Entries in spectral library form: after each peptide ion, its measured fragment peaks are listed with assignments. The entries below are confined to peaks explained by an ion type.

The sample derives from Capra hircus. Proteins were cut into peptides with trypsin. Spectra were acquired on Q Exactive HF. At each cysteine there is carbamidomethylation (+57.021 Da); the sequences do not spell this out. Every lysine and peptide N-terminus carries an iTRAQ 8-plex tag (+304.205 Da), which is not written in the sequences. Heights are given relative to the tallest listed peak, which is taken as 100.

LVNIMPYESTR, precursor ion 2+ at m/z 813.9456
<peaks>
102.055 (12) "immonium E"
104.053 (11) "immonium M"
112.087 (13) "immonium R-NH3"
136.076 (100) "immonium Y"
175.119 (62) "y1"
327.204 (23) "int(VNI)"
363.201 (27) "y3"
390.165 (27) "int(PYE)"
390.298 (21) "a1"
418.293 (93) "b1"
517.360 (18) "b2"
631.403 (30) "b3"
735.330 (24) "y6-NH3"
744.493 (13) "b4"
752.350 (35) "y6"
883.405 (21) "y7"
1110.516 (14) "y9"
1209.599 (14) "y10"
</peaks>
Confidence: secure, 99%

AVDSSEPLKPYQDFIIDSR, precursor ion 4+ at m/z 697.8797
<peaks>
101.071 (10) "immonium Q"
102.055 (49) "immonium E"
136.076 (10) "immonium Y"
175.120 (16) "y1"
262.151 (100) "y2"
305.210 (33) "cleaved tag"
376.246 (74) "b1"
475.315 (39) "b2"
490.263 (22) "y4"
590.343 (63) "b3"
603.342 (10) "y5"
643.440 (15) "int(PLK)"
659.369 (11) "b4-H2O"
677.375 (17) "b4"
746.394 (28) "b5-H2O"
750.414 (31) "y6"
764.408 (16) "b5"
768.443 (10) "b9²⁺"
865.453 (23) "y7"
893.451 (21) "b6"
993.504 (10) "y8"
1253.618 (48) "y10"
</peaks>
Confidence: secure, 99%